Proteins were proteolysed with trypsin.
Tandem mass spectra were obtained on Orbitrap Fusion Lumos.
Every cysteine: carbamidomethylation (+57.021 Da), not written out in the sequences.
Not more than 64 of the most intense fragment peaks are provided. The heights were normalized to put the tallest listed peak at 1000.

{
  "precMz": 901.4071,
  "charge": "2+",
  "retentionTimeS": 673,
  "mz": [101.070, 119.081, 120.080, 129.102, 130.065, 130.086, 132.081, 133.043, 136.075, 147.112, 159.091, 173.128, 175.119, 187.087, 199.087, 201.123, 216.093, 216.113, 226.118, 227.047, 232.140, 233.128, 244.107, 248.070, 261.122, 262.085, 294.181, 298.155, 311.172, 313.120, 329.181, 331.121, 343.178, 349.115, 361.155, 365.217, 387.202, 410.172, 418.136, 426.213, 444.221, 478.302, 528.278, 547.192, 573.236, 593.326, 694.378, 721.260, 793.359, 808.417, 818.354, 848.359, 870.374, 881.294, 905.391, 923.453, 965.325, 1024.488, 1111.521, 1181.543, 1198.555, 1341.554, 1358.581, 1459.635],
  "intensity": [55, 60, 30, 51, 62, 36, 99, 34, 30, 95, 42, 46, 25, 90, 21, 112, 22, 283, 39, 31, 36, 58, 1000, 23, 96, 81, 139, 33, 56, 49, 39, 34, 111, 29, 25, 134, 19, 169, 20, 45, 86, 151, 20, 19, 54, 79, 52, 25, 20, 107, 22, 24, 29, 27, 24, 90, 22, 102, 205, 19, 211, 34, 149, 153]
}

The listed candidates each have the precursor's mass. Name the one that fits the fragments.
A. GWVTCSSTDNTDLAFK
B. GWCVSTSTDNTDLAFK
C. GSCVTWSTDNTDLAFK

Best fit: A

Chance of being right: 0.99
Peaks accounted for: imm(F) = 120.080, y1-H2O = 129.102, y1-NH3 = 130.086, imm(C(cam)) = 133.043, y1 = 147.112, imm(W) = 159.091, internal-VT-CO = 173.128, internal-VT = 201.123, a2 = 216.113, b2 = 244.107, internal-CS = 248.070, internal-TC = 262.085, y2 = 294.181, internal-TDN = 331.121, b3 = 343.178, internal-TCS = 349.115, internal-VTC = 361.155, y3 = 365.217, internal-WVT = 387.202, b4-H2O = 426.213, b4 = 444.221, y4 = 478.302, y5 = 593.326, y6 = 694.378, y7 = 808.417, y8 = 923.453, y9 = 1024.488, y10 = 1111.521, y11 = 1198.555, y12-NH3 = 1341.554, y12 = 1358.581, y13 = 1459.635